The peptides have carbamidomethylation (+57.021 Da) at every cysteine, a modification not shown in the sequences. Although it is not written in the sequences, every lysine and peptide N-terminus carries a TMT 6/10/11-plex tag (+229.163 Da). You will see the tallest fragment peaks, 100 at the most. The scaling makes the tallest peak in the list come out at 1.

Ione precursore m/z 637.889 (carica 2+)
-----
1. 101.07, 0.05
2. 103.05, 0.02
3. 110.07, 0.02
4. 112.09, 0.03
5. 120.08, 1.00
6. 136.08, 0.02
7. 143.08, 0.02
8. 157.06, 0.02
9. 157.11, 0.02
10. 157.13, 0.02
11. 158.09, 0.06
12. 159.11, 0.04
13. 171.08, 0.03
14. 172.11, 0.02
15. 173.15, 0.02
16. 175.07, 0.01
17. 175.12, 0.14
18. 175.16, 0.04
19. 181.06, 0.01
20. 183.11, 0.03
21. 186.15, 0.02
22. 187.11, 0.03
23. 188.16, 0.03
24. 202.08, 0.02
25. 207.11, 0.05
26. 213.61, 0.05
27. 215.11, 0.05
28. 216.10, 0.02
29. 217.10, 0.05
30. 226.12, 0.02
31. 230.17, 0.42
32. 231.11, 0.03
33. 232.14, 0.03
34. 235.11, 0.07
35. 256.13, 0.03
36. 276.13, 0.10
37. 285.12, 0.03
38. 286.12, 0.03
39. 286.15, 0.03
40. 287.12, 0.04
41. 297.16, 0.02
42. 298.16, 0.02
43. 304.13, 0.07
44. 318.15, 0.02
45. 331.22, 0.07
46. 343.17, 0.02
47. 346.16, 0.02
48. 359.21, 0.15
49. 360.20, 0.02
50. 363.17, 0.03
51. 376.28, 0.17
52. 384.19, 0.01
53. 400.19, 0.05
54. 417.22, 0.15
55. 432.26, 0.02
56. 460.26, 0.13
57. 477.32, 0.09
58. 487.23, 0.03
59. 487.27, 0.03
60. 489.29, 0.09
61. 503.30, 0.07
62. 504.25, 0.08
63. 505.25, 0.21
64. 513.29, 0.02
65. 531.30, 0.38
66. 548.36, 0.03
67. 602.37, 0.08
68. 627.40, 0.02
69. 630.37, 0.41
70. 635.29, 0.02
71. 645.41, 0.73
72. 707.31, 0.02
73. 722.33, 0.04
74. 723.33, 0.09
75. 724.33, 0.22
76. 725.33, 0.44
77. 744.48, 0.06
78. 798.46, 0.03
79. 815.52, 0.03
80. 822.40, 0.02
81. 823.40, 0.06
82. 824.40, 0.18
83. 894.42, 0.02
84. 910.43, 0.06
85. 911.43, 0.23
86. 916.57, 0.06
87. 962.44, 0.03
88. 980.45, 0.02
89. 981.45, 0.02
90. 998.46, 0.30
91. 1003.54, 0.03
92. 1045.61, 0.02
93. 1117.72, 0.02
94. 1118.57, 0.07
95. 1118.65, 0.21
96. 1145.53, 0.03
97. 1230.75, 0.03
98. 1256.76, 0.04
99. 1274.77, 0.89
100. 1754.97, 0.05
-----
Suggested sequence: ETAVPATK (99%)
Monoisotopic mass: 1273.7647 Da; Explained intensity: 41%; Backbone bonds with an ion: 7 of 7; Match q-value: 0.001
Ion assignments: whole tag at 230.17; a1 at 331.22; b1 at 359.21; y1 at 376.28; a2 at 432.26; b2 at 460.26; y2 at 477.32; a3 at 503.30; b3-H2O at 513.29; b3 at 531.30; y3 at 548.36; a4 at 602.37; y4-H2O at 627.40; b4 at 630.37; y4 at 645.41; y5 at 744.48; b6 at 798.46; y6 at 815.52; y7 at 916.57; precursor at 1274.77

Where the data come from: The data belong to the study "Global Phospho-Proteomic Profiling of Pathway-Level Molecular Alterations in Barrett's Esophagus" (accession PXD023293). The sample comes from Homo sapiens. Recorded for this sample: material: esophageal biopsy; multiplexed: Barrett's esophagus, paired adjacent normal and non-Barrett's control biopsies. Cleavage enzyme: trypsin. Measured on Q Exactive HF-X. Peaks come from MaxQuant's processed lists, in which most multiply charged fragments are given as 1+.